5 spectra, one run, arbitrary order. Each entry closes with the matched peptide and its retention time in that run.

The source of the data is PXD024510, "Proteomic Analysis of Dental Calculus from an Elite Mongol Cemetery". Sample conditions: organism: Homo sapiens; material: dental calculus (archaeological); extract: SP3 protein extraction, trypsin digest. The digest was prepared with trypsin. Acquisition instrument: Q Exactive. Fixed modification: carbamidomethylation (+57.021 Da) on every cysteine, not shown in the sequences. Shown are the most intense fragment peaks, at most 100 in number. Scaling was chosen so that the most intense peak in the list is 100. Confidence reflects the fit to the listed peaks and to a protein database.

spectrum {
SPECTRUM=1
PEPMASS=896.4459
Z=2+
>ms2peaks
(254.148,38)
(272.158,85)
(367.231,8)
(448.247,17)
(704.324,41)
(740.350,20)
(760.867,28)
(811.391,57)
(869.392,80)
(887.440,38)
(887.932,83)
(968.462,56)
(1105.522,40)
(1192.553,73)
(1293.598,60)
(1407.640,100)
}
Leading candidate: GITINTSHVEYETATR
Match probability: 99%
Peaks accounted for:
  1407.640 y12
  272.158 b3
  887.932 prec-NH3++
  869.392 y7
  1192.553 y10
  1293.598 y11
  811.391 y14++
  968.462 y8
  704.324 y12++
  1105.522 y9
  254.148 b3-H2O
  887.440 prec-H2O++
  760.867 y13++
  740.350 y6
  448.247 y4
  367.231 b4-H2O
RT: 32.6 min

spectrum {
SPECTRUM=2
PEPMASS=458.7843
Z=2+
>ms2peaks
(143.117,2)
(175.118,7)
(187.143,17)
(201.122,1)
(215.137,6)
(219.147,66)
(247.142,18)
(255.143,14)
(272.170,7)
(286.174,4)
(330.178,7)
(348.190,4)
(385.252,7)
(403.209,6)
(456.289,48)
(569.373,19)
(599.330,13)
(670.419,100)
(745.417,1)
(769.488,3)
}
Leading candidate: FVTIALPR
Match probability: 99%
Peaks accounted for:
  670.419 y6
  219.147 a2
  456.289 y4
  569.373 y5
  247.142 b2
  187.143 int(TI-CO)
  255.143 y2-NH3
  175.118 y1
  272.170 y2
  385.252 y3
  330.178 b3-H2O
  215.137 int(TI)
  286.174 int(TIA)
  348.190 b3
  769.488 y7
  201.122 int(VT)
RT: 53.8 min

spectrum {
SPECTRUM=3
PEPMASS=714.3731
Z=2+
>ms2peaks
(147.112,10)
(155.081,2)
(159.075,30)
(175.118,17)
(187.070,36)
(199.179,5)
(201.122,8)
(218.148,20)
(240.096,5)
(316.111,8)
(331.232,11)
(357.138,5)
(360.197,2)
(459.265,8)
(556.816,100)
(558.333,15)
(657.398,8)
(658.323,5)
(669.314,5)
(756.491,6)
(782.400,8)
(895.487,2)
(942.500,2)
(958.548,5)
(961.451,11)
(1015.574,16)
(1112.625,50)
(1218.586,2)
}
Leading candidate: DAEPGSDAQLIIAK
Match probability: 99%
Peaks accounted for:
  556.816 y11++
  1112.625 y11
  187.070 b2
  159.075 a2
  218.148 y2
  1015.574 y10
  331.232 y3
  147.112 y1
  201.122 y2-NH3
  316.111 b3
  756.491 y7
  357.138 int(PGSD)
  958.548 y9
  155.081 int(PG)
RT: 40.6 min

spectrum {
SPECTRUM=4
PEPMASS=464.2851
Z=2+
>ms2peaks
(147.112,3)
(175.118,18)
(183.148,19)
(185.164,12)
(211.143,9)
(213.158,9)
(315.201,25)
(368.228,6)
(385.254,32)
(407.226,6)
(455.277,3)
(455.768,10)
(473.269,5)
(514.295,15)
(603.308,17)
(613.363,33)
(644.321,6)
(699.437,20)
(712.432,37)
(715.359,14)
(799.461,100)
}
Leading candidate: KSVVEPLR
Match probability: 99%
Peaks accounted for:
  799.461 y7
  712.432 y6
  613.363 y5
  385.254 y3
  315.201 b3
  183.148 int(PL-CO)
  175.118 y1
  514.295 y4
  455.768 prec-NH3++
  211.143 int(PL)
  368.228 y3-NH3
  455.277 prec-H2O++
RT: 18.4 min

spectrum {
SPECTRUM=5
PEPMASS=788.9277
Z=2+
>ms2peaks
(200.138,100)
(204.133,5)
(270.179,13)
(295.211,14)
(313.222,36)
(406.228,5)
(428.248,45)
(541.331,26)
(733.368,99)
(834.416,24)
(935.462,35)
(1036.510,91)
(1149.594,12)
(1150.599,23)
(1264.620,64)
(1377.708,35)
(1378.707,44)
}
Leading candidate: AKIDITTTPTETTGK
Match probability: 99%
Peaks accounted for:
  200.138 b2
  733.368 y7
  1036.510 y10
  1264.620 y12
  428.248 b4
  1378.707 y13 M+1
  313.222 b3
  1377.708 y13
  935.462 y9
  541.331 b5
  834.416 y8
  295.211 b3-H2O
  1149.594 y11
  406.228 y4
  204.133 y2
RT: 24.9 min